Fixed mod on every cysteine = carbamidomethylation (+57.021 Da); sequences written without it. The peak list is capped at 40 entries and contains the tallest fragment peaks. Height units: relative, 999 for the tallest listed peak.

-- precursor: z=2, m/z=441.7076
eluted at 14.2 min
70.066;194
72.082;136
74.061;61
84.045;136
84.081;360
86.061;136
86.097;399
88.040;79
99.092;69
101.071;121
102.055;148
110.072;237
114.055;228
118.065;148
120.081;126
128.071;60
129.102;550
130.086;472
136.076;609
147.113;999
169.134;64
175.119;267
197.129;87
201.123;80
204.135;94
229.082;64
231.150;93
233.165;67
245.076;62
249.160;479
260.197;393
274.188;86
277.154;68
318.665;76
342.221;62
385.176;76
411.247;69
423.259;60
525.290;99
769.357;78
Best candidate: [Acetyl]-ADENHVR
Chance of being right: 0.99
Mods: acetylation on the N-terminus | Chemical formula: C35H55N13O14 | Mass error: +1.7 ppm | Share of listed intensity explained: 24% | Bond coverage: 6 of 6 | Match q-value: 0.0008 | Protein match: Golgi resident protein GCP60 (CELE_Y41E3.7, A0A078BQL1) | Position in protein: 2-8 | Protein's organism: Caenorhabditis elegans | Observed mass: 881.401 Da
Identified fragments:
70.066;194 <?>
72.082;136 <V immonium>
74.061;61 <?>
84.045;136 <E-H2O immonium>
84.081;360 <?>
86.061;136 <a1>
86.097;399 <?>
88.040;79 <D immonium>
99.092;69 <?>
101.071;121 <?>
102.055;148 <E immonium>
110.072;237 <H immonium>
114.055;228 <b1>
118.065;148 <?>
120.081;126 <?>
128.071;60 <?>
129.102;550 <?>
130.086;472 <?>
136.076;609 <?>
147.113;999 <?>
169.134;64 <?>
175.119;267 <y1>
197.129;87 <?>
201.123;80 <?>
204.135;94 <?>
229.082;64 <b2>
231.150;93 <?>
233.165;67 <?>
245.076;62 <?>
249.160;479 <?>
260.197;393 <?>
274.188;86 <y2>
277.154;68 <?>
318.665;76 <y5-H2O++>
342.221;62 <?>
385.176;76 <?>
411.247;69 <y3>
423.259;60 <?>
525.290;99 <y4>
769.357;78 <y6>

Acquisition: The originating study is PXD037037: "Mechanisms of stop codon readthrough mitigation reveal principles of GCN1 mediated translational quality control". Organisms in this study: Caenorhabditis elegans and Homo sapiens. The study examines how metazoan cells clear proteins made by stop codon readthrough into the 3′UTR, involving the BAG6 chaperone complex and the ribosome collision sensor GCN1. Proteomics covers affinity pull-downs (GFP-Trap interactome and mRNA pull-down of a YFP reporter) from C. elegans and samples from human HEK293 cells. Digestion enzyme: trypsin. Spectra from Q Exactive HF, fragmentation method HCD.